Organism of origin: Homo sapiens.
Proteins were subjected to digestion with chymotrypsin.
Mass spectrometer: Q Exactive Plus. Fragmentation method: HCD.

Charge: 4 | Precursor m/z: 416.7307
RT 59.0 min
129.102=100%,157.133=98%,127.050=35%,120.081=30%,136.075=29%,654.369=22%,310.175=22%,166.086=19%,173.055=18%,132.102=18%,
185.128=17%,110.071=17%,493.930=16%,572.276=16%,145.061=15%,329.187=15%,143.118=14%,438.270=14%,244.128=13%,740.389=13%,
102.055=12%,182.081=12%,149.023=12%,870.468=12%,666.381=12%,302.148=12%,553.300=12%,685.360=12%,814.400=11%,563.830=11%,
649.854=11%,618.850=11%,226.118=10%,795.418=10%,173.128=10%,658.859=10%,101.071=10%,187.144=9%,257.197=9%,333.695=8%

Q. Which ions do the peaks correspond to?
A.
182.081	y1 +Y
310.175	y2 +K
438.270	y3 +K
553.300	y4 +D
666.381	y5 +L
333.695	y5++
795.418	y6 +E
618.850	y10++
654.369	y11++ +A
740.389	y13++ +GD
493.930	y13+++
185.128	b2 +AL
685.360	b7
157.133	a2
145.061	int(GD-CO)
173.055	int(GD)
244.128	int(DK)
257.197	int(KK)
102.055	Imm-E
136.075	Imm-Y

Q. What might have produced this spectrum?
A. ALGDATRAIELDKKY, secure

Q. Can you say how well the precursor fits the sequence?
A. Calculation gives m/z 416.7308, hence an error of -0.2 ppm.

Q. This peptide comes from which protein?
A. Serine/threonine-protein phosphatase 5 (PPP5C, P53041), residues 81 to 95.